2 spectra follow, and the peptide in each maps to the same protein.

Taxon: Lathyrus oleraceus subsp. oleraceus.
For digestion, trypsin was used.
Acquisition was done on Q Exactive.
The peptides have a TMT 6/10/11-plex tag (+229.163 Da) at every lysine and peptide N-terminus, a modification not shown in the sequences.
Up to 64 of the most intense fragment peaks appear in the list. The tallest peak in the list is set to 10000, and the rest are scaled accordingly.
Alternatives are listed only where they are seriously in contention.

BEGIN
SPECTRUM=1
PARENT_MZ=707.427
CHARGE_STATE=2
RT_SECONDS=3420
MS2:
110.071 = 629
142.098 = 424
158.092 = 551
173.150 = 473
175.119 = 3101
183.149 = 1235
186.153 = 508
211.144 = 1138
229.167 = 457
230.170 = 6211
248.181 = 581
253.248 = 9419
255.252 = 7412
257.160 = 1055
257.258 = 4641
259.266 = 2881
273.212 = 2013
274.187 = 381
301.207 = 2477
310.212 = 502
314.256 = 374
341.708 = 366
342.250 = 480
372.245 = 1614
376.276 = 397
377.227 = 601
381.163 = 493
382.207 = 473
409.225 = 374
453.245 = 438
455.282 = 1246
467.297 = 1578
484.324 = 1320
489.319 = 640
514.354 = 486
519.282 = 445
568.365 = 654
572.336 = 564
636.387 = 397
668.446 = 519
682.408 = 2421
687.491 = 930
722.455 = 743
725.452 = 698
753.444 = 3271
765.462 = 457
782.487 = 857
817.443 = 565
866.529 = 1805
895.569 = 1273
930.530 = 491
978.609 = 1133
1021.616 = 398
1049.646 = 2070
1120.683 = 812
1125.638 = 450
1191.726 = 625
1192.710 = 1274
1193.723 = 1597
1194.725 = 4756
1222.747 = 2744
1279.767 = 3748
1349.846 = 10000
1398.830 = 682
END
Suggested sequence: AAM[+15.9949]LNALPIVR
Confidence: 99%
What each peak is: 175.119 = y1 +R, 274.187 = y2 +V, 484.324 = y4 +PI, 668.446 = y6 +AL, 782.487 = y7 +N, 895.569 = y8 +L, 301.207 = b1 +A, 372.245 = b2 +A, 519.282 = b3 +M[+15.9949], 817.443 = b6 +LNA, 930.530 = b7 +L, 158.092 = y1-NH3, 257.160 = y2-NH3, 467.297 = y4-NH3, 765.462 = y7-NH3, 978.609 = y9-CH4SO, 1049.646 = y10-CH4SO, 455.282 = b3-CH4SO, 568.365 = b4-CH4SO, 682.408 = b5-CH4SO, 753.444 = b6-CH4SO, 866.529 = b7-CH4SO, 273.212 = a1, 230.170 = whole tag

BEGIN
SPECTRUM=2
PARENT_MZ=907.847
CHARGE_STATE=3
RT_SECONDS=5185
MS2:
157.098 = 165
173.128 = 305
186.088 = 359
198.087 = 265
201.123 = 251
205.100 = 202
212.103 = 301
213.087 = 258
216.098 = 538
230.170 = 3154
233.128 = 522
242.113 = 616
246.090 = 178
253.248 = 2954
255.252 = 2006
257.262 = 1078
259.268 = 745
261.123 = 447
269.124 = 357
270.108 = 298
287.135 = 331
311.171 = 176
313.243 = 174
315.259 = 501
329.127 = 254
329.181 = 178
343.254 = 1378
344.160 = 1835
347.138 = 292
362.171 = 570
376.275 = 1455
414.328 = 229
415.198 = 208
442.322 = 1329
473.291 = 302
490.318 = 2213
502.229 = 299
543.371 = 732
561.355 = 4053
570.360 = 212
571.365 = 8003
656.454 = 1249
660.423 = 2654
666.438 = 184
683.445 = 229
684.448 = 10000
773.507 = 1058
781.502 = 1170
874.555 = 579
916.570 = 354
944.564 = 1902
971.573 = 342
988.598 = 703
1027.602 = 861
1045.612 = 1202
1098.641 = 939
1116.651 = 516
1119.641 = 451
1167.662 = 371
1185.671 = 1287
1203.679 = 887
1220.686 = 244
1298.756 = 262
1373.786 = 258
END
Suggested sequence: LVEIPYTASLGQTMNTLVANK
Confidence: 99%
What each peak is: 376.275 = y1 +K, 490.318 = y2 +N, 561.355 = y3 +A, 660.423 = y4 +V, 773.507 = y5 +L, 874.555 = y6 +T, 988.598 = y7 +N, 1119.641 = y8 +M, 1220.686 = y9 +T, 343.254 = b1 +L, 442.322 = b2 +V, 571.365 = b3 +E, 684.448 = b4 +I, 781.502 = b5 +P, 944.564 = b6 +Y, 1045.612 = b7 +T, 1116.651 = b8 +A, 1203.679 = b9 +S, 1373.786 = b11 +LG, 473.291 = y2-NH3, 971.573 = y7-NH3, 666.438 = b4-H2O, 1027.602 = b7-H2O, 1098.641 = b8-H2O, 1185.671 = b9-H2O, 1298.756 = b10-H2O, 315.259 = a1, 414.328 = a2, 543.371 = a3, 656.454 = a4, 916.570 = a6, 173.128 = int. SL-CO, 186.088 = int. GQ, 198.087 = int. NT-H2O, 201.123 = int. SL, 216.098 = int. NT, 233.128 = int. PY-CO, 246.090 = int. MN, 261.123 = int. PY, 269.124 = int. GQT-H2O, 287.135 = int. GQT, 311.171 = int. NTL-H2O, 329.127 = int. TMN-H2O, 329.181 = int. NTL, 344.160 = int. PYT-H2O, 347.138 = int. TMN, 362.171 = int. PYT, 230.170 = whole tag

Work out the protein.
CBS domain-containing protein (KIW84_058323, A0A9D4X4N2, Pisum sativum).

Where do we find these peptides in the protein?
LVEIPYTASLGQTMNTLVANK (37-57), AAMLNALPIVR (247-257).

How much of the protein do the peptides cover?
Together they cover 32 out of 387 residues (8%).